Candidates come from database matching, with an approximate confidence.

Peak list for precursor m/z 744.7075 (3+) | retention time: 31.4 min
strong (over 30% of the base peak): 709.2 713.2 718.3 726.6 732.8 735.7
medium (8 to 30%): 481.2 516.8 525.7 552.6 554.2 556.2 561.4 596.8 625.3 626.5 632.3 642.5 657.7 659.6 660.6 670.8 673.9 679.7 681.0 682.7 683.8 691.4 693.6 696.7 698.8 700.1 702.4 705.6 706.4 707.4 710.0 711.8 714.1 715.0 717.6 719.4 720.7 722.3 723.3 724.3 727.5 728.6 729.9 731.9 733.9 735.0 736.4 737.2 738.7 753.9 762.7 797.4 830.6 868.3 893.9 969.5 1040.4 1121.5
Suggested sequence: [+304.2071]-GSSAGGGGSGAAAATAATAGGQHR
Confidence: 90%
Other candidates: none
PTMs: a TMTpro tag on the N-terminus
Theoretical neutral mass: 2231.0964 Da
Backbone bonds with an ion: 7 of 23
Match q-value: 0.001
What each peak is: y5 (554.2), y6 (625.3), y7 (726.6), y8 (797.4), y10 (969.5), y11 (1040.4), b12 (1121.5), b12++ (561.4), b13++ (596.8), b14++ (632.3), b16++ (718.3), b17++ (753.9), y9 or b20++ (868.3), y7 isotope (727.5)

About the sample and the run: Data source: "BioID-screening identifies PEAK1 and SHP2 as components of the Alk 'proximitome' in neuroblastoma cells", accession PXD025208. The sample analysed here came from Homo sapiens. Sample conditions: strain: neuroblastoma cell line expressing inducible ALK-BirA*; material: cells; extract: streptavidin pull-down of biotinylated proteins. Protein cleavage by trypsin. Spectra from Orbitrap Fusion Lumos, fragmentation method CID. Low-resolution MS/MS; allow 0.5 m/z on fragment masses.